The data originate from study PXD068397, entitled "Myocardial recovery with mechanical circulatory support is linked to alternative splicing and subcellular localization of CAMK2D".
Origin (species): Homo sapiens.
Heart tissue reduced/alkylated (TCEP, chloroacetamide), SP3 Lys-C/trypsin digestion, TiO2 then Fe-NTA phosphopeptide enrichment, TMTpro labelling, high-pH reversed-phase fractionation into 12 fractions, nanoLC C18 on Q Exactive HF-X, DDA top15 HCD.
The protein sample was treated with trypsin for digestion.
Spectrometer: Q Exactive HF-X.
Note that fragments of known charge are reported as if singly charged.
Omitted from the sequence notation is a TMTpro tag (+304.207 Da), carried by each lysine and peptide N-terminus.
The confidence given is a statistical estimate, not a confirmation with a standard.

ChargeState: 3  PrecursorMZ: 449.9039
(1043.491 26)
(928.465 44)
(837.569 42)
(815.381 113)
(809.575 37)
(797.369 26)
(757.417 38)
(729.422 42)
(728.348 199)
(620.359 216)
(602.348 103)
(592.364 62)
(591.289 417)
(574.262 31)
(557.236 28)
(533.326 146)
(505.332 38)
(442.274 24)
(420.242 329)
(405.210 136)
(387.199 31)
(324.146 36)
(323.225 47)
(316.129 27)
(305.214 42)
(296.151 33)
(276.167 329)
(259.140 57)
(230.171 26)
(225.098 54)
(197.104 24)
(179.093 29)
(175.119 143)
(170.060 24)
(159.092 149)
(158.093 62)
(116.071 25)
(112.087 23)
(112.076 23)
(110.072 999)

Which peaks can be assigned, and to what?
  110.072 H immonium
  112.087 R-17 immonium
  158.093 y1-17
  159.092 W immonium
  175.119 y1
  197.104 internal-SH-28
  225.098 internal-SH
  259.140 y2-17
  276.167 y2
  296.151 y4(2+)
  305.214 tag ion
  316.129 internal-WE
  324.146 internal-HW
  387.199 y3-18
  405.210 y3
  420.242 b1
  505.332 a2
  533.326 b2
  574.262 y4-17
  591.289 y4
  592.364 a3
  602.348 b3-18
  620.359 b3
  728.348 y5
  729.422 a4
  757.417 b4
  797.369 y6-18
  815.381 y6
  928.465 y7

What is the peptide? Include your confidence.
- DLSHWETR (0.99)

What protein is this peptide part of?
Transport and Golgi organization protein 2 homolog (TANGO2, Q6ICL3), residues 261 to 268.

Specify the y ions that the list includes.
y1, y2, y3, y4, y5, y6 and y7.

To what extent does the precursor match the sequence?
The computed m/z is 449.9041; the error is therefore -0.4 ppm.

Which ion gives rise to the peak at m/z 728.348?
The signal at m/z 728.348 corresponds to y5, namely the last 5 residues (HWETR), charge 1+.